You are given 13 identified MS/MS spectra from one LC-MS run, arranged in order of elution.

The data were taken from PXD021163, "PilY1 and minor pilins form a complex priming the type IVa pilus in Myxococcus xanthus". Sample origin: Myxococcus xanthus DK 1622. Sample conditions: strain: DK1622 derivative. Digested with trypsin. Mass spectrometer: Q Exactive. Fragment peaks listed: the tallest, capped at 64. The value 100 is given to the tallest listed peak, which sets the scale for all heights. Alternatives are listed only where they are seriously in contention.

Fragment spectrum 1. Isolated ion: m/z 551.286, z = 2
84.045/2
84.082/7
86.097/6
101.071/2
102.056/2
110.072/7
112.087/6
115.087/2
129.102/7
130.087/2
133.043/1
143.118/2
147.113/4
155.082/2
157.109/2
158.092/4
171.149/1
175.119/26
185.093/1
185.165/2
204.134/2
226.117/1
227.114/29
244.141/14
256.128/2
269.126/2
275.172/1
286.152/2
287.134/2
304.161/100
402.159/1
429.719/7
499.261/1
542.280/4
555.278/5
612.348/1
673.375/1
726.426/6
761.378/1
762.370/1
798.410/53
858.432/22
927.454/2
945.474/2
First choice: SRPGTLADER (prob. 0.99)
Mods: none
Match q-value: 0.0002
Protein match: Peptidase, M16 (Pitrilysin) family (MXAN_1624, Q1DBU7)
Observed mass: 1100.557 Da
Order not fixed by the main ion series: S1-R2, G4-T5, A7-D8
Peaks accounted for: y(1) = 175.119 | y(2) = 304.161 | y(7) = 761.378 | y(8) = 858.432 | y(8)++ = 429.719 | b(2) = 244.141 | b(5) = 499.261 | b(6) = 612.348 | b(8) = 798.410 | b(9) = 927.454 | y(1)-H2O = 157.109 | y(1)-NH3 = 158.092 | y(2)-H2O = 286.152 | y(2)-NH3 = 287.134 | y(3)-NH3 = 402.159 | b(2)-NH3 = 227.114 | precursor-H2O++ = 542.280 | internal-PG = 155.082 | internal-PGT = 256.128 | internal-PGTLAD = 555.278 | E-H2O immonium = 84.045 | L/I immonium = 86.097 | E immonium = 102.056 | R-NH3 immonium = 112.087

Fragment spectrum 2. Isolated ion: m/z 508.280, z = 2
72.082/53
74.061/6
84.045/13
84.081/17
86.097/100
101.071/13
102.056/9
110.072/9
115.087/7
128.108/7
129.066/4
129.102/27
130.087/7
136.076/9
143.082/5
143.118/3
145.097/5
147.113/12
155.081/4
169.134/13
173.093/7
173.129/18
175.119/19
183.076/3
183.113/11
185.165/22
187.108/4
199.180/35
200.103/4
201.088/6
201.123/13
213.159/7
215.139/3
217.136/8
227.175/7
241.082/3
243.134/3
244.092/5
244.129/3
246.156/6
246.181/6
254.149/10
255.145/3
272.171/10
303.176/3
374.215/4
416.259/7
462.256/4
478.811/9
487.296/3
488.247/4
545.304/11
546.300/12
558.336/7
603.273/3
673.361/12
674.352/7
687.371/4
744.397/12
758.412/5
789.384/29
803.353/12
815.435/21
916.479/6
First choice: VTAAQEAVAR (prob. 0.99)
Mods: none
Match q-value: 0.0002
Observed mass: 1014.545 Da
Order not fixed by the main ion series: A7-V8
Peaks accounted for: y(1) = 175.119 | y(2) = 246.156 | y(4) = 416.259 | y(5) = 545.304 | y(6) = 673.361 | y(7) = 744.397 | y(8) = 815.435 | y(9) = 916.479 | b(2) = 201.123 | b(2)-H2O = 183.113 | b(3)-H2O = 254.149 | a(2) = 173.129 | internal-TAA = 244.129 | V immonium = 72.082 | T immonium = 74.061 | E-H2O immonium = 84.045 | Q immonium = 101.071 | E immonium = 102.056

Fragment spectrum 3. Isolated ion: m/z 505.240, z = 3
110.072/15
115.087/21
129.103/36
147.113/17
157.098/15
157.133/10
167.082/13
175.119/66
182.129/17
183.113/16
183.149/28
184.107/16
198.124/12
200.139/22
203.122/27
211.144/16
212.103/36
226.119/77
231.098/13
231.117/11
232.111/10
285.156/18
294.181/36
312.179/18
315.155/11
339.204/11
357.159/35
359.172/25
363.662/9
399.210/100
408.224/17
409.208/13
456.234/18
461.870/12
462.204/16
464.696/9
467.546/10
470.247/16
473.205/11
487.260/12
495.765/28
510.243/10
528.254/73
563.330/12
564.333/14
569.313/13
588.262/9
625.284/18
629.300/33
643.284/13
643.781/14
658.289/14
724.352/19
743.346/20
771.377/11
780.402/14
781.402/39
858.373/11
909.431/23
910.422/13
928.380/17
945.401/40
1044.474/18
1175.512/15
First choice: LPQMVSDNTESHR (prob. 0.99)
Mods: none
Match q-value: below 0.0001
Protein match: 3,4-dihydroxy-2-butanone 4-phosphate synthase (ribBA, Q1D6W6)
Observed mass: 1512.698 Da
Order not fixed by the main ion series: none
Peaks accounted for: y(1) = 175.119 | y(2) = 312.179 | y(3) = 399.210 | y(4) = 528.254 | y(5) = 629.300 | y(5)++ = 315.155 | y(6) = 743.346 | y(7) = 858.373 | y(8) = 945.401 | y(8)++ = 473.205 | y(9) = 1044.474 | y(10) = 1175.512 | y(10)++ = 588.262 | y(12)+++ = 467.546 | b(2) = 211.144 | b(3) = 339.204 | b(4) = 470.247 | b(5) = 569.313 | b(7) = 771.377 | y(4)-H2O = 510.243 | y(6)-NH3++ = 363.662 | y(8)-NH3 = 928.380 | y(8)-NH3++ = 464.696 | y(11)-H2O++ = 643.284 | y(11)-NH3++ = 643.781 | a(2) = 183.149 | internal-PQ-CO = 198.124 | internal-MV-CO = 203.122 | internal-PQ = 226.119 | internal-TE = 231.098 | internal-MV = 231.117 | internal-PQM = 357.159 | internal-PQMVSD = 658.289 | H immonium = 110.072
Looks chimeric with: VGQVTDFDK (2+), giving y(1) = 147.113 | b(2) = 157.098 | b(3) = 285.156 | y(3) = 409.208 | y(5) = 625.284 | y(6) = 724.352 | y(8) = 909.431

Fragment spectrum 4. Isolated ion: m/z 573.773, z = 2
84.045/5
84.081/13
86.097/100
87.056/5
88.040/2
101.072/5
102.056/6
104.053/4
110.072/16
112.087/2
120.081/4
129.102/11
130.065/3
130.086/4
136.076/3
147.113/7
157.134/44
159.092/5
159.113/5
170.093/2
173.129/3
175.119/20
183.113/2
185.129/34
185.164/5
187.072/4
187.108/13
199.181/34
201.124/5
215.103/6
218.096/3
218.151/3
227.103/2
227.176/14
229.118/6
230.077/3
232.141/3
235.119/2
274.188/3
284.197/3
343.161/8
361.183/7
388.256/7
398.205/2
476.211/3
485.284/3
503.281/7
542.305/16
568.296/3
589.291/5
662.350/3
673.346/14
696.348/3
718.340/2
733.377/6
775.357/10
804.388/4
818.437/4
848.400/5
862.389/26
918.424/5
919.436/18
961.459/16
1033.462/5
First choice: IDNMMGPNVR (prob. 0.99)
Mods: none
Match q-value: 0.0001
Protein match: Uncharacterized protein (MXAN_2434, Q1D9L9)
Observed mass: 1145.531 Da
Order not fixed by the main ion series: P7-N8
Peaks accounted for: y(1) = 175.119 | y(2) = 274.188 | y(4) = 485.284 | y(5) = 542.305 | y(6) = 673.346 | y(7) = 804.388 | y(8) = 918.424 | y(9) = 1033.462 | b(2) = 229.118 | b(3) = 343.161 | a(2) = 201.124 | L/I immonium = 86.097 | N immonium = 87.056 | D immonium = 88.040 | M immonium = 104.053 | R-NH3 immonium = 112.087
Looks chimeric with: LLADTEDGLAK (2+), giving y(1) = 147.113 | y(2) = 218.151 | b(2) = 227.176 | y(4) = 388.256 | y(5) = 503.281 | y(7) = 733.377 | y(8) = 848.400 | y(9) = 919.436

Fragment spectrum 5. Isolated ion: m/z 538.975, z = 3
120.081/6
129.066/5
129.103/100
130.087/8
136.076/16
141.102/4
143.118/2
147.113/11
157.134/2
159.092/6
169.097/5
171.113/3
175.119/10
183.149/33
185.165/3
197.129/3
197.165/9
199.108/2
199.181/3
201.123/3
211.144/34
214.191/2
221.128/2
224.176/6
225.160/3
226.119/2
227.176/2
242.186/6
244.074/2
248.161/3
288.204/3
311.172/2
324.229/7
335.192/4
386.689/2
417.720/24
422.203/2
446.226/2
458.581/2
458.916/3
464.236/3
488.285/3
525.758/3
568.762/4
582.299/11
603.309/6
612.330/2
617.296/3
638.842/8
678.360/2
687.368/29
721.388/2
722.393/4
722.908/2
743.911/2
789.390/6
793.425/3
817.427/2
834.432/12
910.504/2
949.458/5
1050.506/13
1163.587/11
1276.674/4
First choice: KLPLITDVRDESTK (prob. 0.99)
Mods: none
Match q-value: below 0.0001
Protein match: DNA topoisomerase (ATP-hydrolyzing) (MXAN_2485, Q1D9G9)
Observed mass: 1613.903 Da
Order not fixed by the main ion series: V8-D10
Peaks accounted for: y(1) = 147.113 | y(2) = 248.161 | y(3) = 335.192 | y(4) = 464.236 | y(7) = 834.432 | y(7)++ = 417.720 | y(8) = 949.458 | y(9) = 1050.506 | y(9)++ = 525.758 | y(10) = 1163.587 | y(10)++ = 582.299 | y(11) = 1276.674 | y(11)++ = 638.842 | y(12)++ = 687.368 | y(12)+++ = 458.581 | y(13)++ = 743.911 | b(2) = 242.186 | y(1)-H2O = 129.103 | y(1)-NH3 = 130.087 | y(3)-H2O++ = 159.092 | y(4)-H2O = 446.226 | y(12)-H2O++ = 678.360 | b(2)-H2O = 224.176 | b(2)-NH3 = 225.160 | a(2) = 214.191 | internal-LPL = 324.229 | y(12)+++ 13C = 458.916

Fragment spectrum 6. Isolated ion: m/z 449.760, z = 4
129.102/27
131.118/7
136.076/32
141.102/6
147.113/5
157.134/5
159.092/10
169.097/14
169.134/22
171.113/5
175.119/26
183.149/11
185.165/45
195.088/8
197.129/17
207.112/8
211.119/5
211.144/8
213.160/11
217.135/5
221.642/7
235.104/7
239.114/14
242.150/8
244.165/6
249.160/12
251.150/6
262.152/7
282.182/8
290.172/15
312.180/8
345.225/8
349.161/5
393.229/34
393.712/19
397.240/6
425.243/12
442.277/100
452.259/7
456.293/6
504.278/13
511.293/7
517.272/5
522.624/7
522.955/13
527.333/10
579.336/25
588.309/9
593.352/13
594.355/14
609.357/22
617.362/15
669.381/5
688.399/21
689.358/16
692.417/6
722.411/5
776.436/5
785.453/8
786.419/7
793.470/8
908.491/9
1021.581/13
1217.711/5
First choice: VLQTHPVLDTLHPGLR (prob. 0.99)
Mods: none
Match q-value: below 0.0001
Protein match: Conserved domain protein (MXAN_2850, Q1D8G2)
Observed mass: 1795.011 Da
Order not fixed by the main ion series: V1-L2, Q3-V7, G14-L15
Peaks accounted for: y(1) = 175.119 | y(3) = 345.225 | y(4) = 442.277 | y(4)++ = 221.642 | y(5)++ = 290.172 | y(6) = 692.417 | y(7) = 793.470 | y(7)++ = 397.240 | y(8) = 908.491 | y(9) = 1021.581 | y(9)++ = 511.293 | b(2) = 213.160 | b(12)+++ = 452.259 | y(7)-NH3 = 776.436 | b(4)-NH3 = 425.243 | a(2) = 185.165 | internal-PV-CO = 169.134 | internal-GL = 171.113 | internal-PV = 197.129 | internal-TH-CO = 211.119 | internal-TH = 239.114 | internal-LQ = 242.150 | internal-LH = 251.150

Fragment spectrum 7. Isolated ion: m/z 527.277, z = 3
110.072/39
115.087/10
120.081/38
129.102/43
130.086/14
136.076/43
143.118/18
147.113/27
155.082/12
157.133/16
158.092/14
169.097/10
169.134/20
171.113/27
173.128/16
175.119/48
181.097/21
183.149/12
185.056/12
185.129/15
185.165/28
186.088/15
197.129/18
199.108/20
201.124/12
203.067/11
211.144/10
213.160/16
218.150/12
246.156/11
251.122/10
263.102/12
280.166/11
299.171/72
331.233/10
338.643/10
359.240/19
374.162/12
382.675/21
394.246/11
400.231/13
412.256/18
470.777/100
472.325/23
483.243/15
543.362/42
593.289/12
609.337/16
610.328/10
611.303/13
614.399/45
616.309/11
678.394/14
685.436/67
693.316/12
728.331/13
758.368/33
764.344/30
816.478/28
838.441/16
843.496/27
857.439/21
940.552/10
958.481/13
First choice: GAHNAQNAMAAALLAR (prob. 0.99)
Mods: none
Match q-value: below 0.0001
Protein match: UDP-N-acetylmuramoylalanine--D-glutamate ligase (murD, Q1D0S8)
Observed mass: 1578.809 Da
Order not fixed by the main ion series: G1-A8
Peaks accounted for: y(1) = 175.119 | y(2) = 246.156 | y(3) = 359.240 | y(4) = 472.325 | y(5) = 543.362 | y(6) = 614.399 | y(7) = 685.436 | y(8) = 816.478 | b(8) = 764.344 | b(8)++ = 382.675 | y(1)-NH3 = 158.092 | y(8)-NH3++ = 400.231 | b(7)-NH3++ = 338.643 | b(8)-NH3++ = 374.162 | H immonium = 110.072

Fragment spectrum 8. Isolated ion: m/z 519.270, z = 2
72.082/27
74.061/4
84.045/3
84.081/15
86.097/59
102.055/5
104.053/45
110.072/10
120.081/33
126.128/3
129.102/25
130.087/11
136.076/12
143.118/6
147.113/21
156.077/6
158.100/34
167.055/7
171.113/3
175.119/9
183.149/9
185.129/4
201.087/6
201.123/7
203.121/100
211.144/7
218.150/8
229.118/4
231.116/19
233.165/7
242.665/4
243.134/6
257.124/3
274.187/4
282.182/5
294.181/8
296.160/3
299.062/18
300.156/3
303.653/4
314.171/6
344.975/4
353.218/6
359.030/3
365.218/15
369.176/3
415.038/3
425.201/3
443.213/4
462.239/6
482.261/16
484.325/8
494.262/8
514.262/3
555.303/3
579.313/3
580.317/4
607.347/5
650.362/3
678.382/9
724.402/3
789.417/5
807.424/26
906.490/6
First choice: MVEALEFAK (prob. 0.99)
Mods: none
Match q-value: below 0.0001
Protein match: Conserved domain protein (MXAN_1732, Q1DBJ1)
Observed mass: 1036.525 Da
Order not fixed by the main ion series: none
Peaks accounted for: y(1) = 147.113 | y(2) = 218.150 | y(3) = 365.218 | y(4) = 494.262 | y(5) = 607.347 | y(6) = 678.382 | y(7) = 807.424 | y(8) = 906.490 | b(2) = 231.116 | y(1)-H2O = 129.102 | y(1)-NH3 = 130.087 | y(2)-NH3 = 201.123 | y(7)-H2O = 789.417 | a(2) = 203.121 | internal-AL = 185.129 | internal-EA = 201.087 | internal-VE = 229.118 | internal-LE = 243.134 | internal-EAL-H2O = 296.160 | internal-VEA = 300.156 | internal-EAL = 314.171 | internal-EALE = 443.213 | V immonium = 72.082 | E-H2O immonium = 84.045 | K-NH3 immonium = 84.081 | L/I immonium = 86.097 | E immonium = 102.055 | M immonium = 104.053 | F immonium = 120.081

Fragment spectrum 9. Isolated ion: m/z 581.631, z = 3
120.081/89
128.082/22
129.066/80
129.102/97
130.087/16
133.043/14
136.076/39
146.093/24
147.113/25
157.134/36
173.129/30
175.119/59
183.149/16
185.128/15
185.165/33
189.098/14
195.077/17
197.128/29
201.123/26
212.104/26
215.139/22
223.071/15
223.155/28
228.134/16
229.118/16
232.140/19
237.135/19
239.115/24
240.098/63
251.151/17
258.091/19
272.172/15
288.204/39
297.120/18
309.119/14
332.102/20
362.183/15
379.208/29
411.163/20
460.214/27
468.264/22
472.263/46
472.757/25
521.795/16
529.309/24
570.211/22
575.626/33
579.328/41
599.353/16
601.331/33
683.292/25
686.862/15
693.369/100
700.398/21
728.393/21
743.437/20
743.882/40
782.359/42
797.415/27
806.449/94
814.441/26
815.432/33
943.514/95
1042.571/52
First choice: QQGGGC[Carbamidomethyl]IVHINSIFGR (prob. 0.99)
Mods: carbamidomethylation on C6
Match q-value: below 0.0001
Protein match: 3-oxoacyl-(Acyl-carrier-protein) reductase (MXAN_6909, Q1CX50)
Observed mass: 1741.871 Da
Order not fixed by the main ion series: G5-I7, S12-I13
Peaks accounted for: y(1) = 175.119 | y(2) = 232.140 | y(3) = 379.208 | y(5) = 579.328 | y(6) = 693.369 | y(7) = 806.449 | y(8) = 943.514 | y(8)++ = 472.263 | y(9) = 1042.571 | y(9)++ = 521.795 | y(12)++ = 686.862 | y(14)++ = 743.882 | y(3)-NH3 = 362.183 | b(2)-H2O = 239.115 | b(2)-NH3 = 240.098 | b(3)-NH3 = 297.120 | b(5)-NH3 = 411.163 | b(6)-H2O = 570.211 | b(7)-H2O = 683.292 | b(8)-H2O = 782.359 | b(9)-H2O++ = 460.214 | precursor-H2O+++ = 575.626 | internal-SI-CO = 173.129 | internal-SI = 201.123 | internal-HI-CO = 223.155 | internal-IN = 228.134 | internal-VH = 237.135 | internal-HI = 251.151 | internal-GGGC[Carbamidomethyl] = 332.102 | F immonium = 120.081 | C(cam) immonium = 133.043

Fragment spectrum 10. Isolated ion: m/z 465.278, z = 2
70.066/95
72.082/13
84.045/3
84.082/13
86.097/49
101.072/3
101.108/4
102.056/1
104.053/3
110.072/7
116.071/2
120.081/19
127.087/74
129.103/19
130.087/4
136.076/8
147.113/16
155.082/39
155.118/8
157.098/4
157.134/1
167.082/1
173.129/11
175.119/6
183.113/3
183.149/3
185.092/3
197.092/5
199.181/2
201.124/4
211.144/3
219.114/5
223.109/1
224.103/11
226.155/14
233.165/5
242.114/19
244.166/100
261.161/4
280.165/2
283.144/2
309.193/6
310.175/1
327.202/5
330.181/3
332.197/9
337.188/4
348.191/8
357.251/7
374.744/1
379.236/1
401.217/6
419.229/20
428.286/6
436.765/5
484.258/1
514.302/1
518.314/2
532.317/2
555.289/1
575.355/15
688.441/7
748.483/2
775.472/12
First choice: GPSLFAIPK (prob. 0.99)
Mods: none
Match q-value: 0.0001
Protein match: Oxidoreductase, aldo/keto reductase family (MXAN_1098, Q1DDB5)
Observed mass: 928.541 Da
Order not fixed by the main ion series: none
Peaks accounted for: y(1) = 147.113 | y(2) = 244.166 | y(3) = 357.251 | y(4) = 428.286 | y(5) = 575.355 | y(6) = 688.441 | y(7) = 775.472 | y(8)++ = 436.765 | b(2) = 155.082 | b(3) = 242.114 | y(1)-H2O = 129.103 | y(1)-NH3 = 130.087 | y(2)-H2O = 226.155 | y(7)-H2O++ = 379.236 | b(3)-H2O = 224.103 | b(4)-H2O = 337.188 | b(5)-H2O = 484.258 | b(6)-H2O = 555.289 | a(2) = 127.087 | internal-PS-CO = 157.098 | internal-PS-H2O = 167.082 | internal-SL-CO = 173.129 | internal-SL-H2O = 183.113 | internal-IP-CO = 183.149 | internal-PS = 185.092 | internal-SL = 201.124 | internal-IP = 211.144 | internal-FA = 219.114 | internal-LF-CO = 233.165 | internal-LF = 261.161 | internal-SLF-H2O = 330.181 | internal-LFA = 332.197 | internal-SLF = 348.191 | internal-SLFA = 419.229 | P immonium = 70.066 | K-NH3 immonium = 84.082 | L/I immonium = 86.097 | K immonium = 101.108 | F immonium = 120.081

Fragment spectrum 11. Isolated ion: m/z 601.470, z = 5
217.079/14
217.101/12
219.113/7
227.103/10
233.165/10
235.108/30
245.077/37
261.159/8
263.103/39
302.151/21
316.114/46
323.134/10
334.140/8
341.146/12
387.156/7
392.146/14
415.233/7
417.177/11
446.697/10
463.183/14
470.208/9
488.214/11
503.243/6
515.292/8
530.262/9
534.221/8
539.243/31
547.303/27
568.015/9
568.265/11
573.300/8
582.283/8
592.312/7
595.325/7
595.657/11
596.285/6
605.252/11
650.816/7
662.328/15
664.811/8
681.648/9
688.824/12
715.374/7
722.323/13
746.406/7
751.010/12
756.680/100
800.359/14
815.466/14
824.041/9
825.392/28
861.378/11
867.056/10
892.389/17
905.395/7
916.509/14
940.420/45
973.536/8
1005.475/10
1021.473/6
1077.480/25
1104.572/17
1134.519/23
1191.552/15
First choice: AAFDEAMPEQHREDLWHDYDQMLR (prob. 0.99)
Mods: none
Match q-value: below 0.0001
Protein match: Tryptophan halogenase (MXAN_1285, Q1DCT1)
Observed mass: 3002.314 Da
Order not fixed by the main ion series: A1-F3, P8-E9, Q10-D14, L15-W16, Q21-R24
Peaks accounted for: y(4) = 547.303 | y(5) = 662.328 | y(6) = 825.392 | y(7) = 940.420 | y(8) = 1077.480 | y(8)++ = 539.243 | y(10)++ = 688.824 | y(15)++ = 1021.473 | y(17)++ = 1134.519 | y(17)+++ = 756.680 | y(18)+++ = 800.359 | y(19)+++ = 824.041 | y(20)+++ = 867.056 | y(21)+++ = 905.395 | b(5) = 534.221 | b(6) = 605.252 | internal-DEA = 316.114 | internal-AFD = 334.140 | internal-FDE = 392.146 | internal-AFDE = 463.183

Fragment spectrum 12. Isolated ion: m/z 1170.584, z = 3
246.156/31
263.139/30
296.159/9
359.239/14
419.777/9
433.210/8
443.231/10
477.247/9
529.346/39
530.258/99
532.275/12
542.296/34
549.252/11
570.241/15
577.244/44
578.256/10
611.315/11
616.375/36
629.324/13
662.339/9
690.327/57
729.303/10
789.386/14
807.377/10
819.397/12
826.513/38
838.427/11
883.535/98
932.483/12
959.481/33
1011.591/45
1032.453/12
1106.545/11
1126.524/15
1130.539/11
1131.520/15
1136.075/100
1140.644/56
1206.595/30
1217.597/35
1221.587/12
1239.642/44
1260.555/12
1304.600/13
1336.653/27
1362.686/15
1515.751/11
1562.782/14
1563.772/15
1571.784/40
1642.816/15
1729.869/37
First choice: VYVSTPC[Carbamidomethyl]YGVLPPTFVSAGC[Carbamidomethyl]DVEQGPLSGLLAR (prob. 0.99)
Mods: carbamidomethylation on C7 and carbamidomethylation on C20
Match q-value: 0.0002
Protein match: S-adenosyl-L-methionine: L-methionine S-methyltransferase (MXAN_1123, Q1DD90)
Observed mass: 3508.730 Da
Order not fixed by the main ion series: V1-Y2, V3-C7, Y8-V10, P13-V16, G19-V22, P26-L27, G29-L30, A32-R33
Peaks accounted for: y(2) = 246.156 | y(3) = 359.239 | y(5) = 529.346 | y(6) = 616.375 | y(8) = 826.513 | y(9) = 883.535 | y(10) = 1011.591 | y(11) = 1140.644 | y(15) = 1571.784 | y(16) = 1642.816 | y(17) = 1729.869 | y(22)++ = 1136.075 | b(2) = 263.139 | b(7) = 807.377 | b(10) = 1126.524 | b(12) = 1336.653 | b(5)-H2O = 532.275 | b(6)-H2O = 629.324 | b(11)-H2O = 1221.587 | internal-PPT = 296.159 | internal-PPTF = 443.231 | internal-PPTFV = 542.296 | internal-PC[Carbamidomethyl]YGV = 577.244 | internal-PC[Carbamidomethyl]YGVL = 690.327

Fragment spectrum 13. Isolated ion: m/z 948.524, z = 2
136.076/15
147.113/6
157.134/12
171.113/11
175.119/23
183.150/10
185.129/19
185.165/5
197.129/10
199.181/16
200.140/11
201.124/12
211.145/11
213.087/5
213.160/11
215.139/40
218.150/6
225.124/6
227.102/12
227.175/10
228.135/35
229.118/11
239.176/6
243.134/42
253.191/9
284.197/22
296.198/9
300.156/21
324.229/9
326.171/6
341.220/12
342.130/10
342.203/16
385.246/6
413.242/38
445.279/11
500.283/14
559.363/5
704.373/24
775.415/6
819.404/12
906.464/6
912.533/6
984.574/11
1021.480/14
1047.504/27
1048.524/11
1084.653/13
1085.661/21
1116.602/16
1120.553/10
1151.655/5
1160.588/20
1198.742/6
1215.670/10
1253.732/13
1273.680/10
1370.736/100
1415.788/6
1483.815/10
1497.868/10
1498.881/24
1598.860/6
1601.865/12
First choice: LALDLPLLVEDGFPVER (prob. 0.99)
Mods: none
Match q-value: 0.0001
Protein match: PD-(D/E)XK endonuclease-like domain-containing protein (MXAN_2616, Q1D938)
Observed mass: 1895.033 Da
Order not fixed by the main ion series: L1-A2, V9-E10, G12-F13, P14-E16
Peaks accounted for: y(1) = 175.119 | y(4) = 500.283 | y(6) = 704.373 | y(7) = 819.404 | y(9) = 1047.504 | y(10) = 1160.588 | y(11) = 1273.680 | y(12) = 1370.736 | y(13) = 1483.815 | y(14) = 1598.860 | b(2) = 185.129 | b(4) = 413.242 | a(2) = 157.134 | a(4) = 385.246 | internal-ALD = 300.156 | internal-LPL = 324.229 | internal-DLP = 326.171 | internal-LDL = 342.203